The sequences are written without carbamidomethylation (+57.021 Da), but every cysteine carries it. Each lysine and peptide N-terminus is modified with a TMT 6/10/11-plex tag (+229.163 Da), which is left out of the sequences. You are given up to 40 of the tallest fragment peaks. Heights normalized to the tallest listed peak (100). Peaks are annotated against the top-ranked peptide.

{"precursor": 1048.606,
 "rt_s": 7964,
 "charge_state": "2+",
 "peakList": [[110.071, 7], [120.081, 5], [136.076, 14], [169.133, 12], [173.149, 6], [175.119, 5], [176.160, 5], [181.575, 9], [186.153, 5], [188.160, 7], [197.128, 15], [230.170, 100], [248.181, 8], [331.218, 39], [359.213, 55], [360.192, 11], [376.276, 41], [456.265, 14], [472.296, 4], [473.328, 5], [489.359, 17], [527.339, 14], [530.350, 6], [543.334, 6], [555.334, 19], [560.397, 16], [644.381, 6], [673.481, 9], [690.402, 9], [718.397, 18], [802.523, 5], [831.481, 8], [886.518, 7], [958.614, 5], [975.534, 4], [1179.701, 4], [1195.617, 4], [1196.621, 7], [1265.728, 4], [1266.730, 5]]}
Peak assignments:
y_1: 376.28
y_2: 489.36
y_3: 560.40
y_4: 673.48
y_5: 802.52
y_7: 958.61
y_10: 1265.73
b_1: 359.21
b_2: 456.27
b_3: 555.33
b_4: 718.40
b_5: 831.48
b_7: 975.53
b_9: 1195.62
a_1: 331.22
a_3: 527.34
a_4: 690.40
PV-28 internal: 169.13
PV internal: 197.13
PVY internal: 360.19
imm(Y): 136.08
tag ion: 230.17
y_10 M+1: 1266.73
Likeliest peptide: EPVYLSGYGVELAIK (99%)
PTMs: only the fixed ones | Elemental formula: C93[13C]8H160N18[15N]2O27 | Theoretical neutral mass: 2095.1971 Da | Intensity explained: 81% | Cleavages seen: 13 of 14 | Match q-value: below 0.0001 | Organism: Mus musculus | Measured neutral mass: 2095.197 Da | Order not fixed by the main ion series: S6-G7

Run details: This sample is of Mus musculus origin. Conditions of this sample: strain: C57BL/6J background; material: hippocampus; time: postnatal day 20; extract: total proteome (phospho-enrichment flow-through), high-pH reversed-phase fraction; tmt mix: 5 control and 5 Ndr1/2 double knockout hippocampi; fraction: high-pH fraction 4. The proteins underwent trypsin digestion. Instrument and fragmentation method: Orbitrap Eclipse, HCD.